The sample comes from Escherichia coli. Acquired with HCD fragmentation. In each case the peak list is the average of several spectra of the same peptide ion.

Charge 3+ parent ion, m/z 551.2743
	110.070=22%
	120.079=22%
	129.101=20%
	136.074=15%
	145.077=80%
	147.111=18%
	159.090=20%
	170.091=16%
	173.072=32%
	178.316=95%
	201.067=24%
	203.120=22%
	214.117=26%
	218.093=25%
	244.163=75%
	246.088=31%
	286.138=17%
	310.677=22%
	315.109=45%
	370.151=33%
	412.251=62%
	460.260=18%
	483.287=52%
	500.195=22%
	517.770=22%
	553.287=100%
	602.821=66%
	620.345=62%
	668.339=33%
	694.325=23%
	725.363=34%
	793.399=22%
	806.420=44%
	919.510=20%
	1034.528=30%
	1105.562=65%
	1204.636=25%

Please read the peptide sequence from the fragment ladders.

The precursor appears at m/z 551.2743 with charge 3+; its neutral mass is 1650.801 Da.

Beginning at water plus a proton (19.018), read the y ions from the C-terminus:
y1 147.111: +128.093 = K
y2 244.163: +97.052 = P
y4 412.251: +168.088 = perhaps A + P (order unknown)
y5 483.287: +71.036 = A
y6 620.345: +137.058 = H
y7 806.420: +186.075 = W
y8 919.510: +113.090 = L/I
y9 1034.528: +115.018 = D
y10 1105.562: +71.034 = A
y11 1204.636: +99.074 = V
Going from the last y ion to the whole peptide (MH+): 447.17 = residues left unassigned

That gives (447.17 Da)VADLWHA(168.088 Da)PK; these steps do not settle the rest. I and L are not distinguished.

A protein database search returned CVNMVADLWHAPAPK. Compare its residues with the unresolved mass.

447.17 Da is CVNM, whose residues add up to 447.161.
168.088 Da is PA, whose residues add up to 168.090.
The whole peptide comes to 1650.801 Da, against 1650.801 measured.

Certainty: near certain
Assignments: 553.287 = y10++ | 244.163 = y2 | 602.821 = y11++ | 1105.562 = y10 | 412.251 = y4 | 620.345 = y6 | 483.287 = y5 | 806.420 = y7 | 725.363 = y13++ | 668.339 = y12++ | 246.088 = internal NM | 1034.528 = y9 | 214.117 = internal VN | 1204.636 = y11 | 218.093 = internal NM-CO | 517.770 = y9++ | 310.677 = y6++ | 110.070 = imm H | 159.090 = imm W | 919.510 = y8 | 129.101 = y1-H2O | 460.260 = y8++ | 147.111 = y1 | 286.138 = internal VAD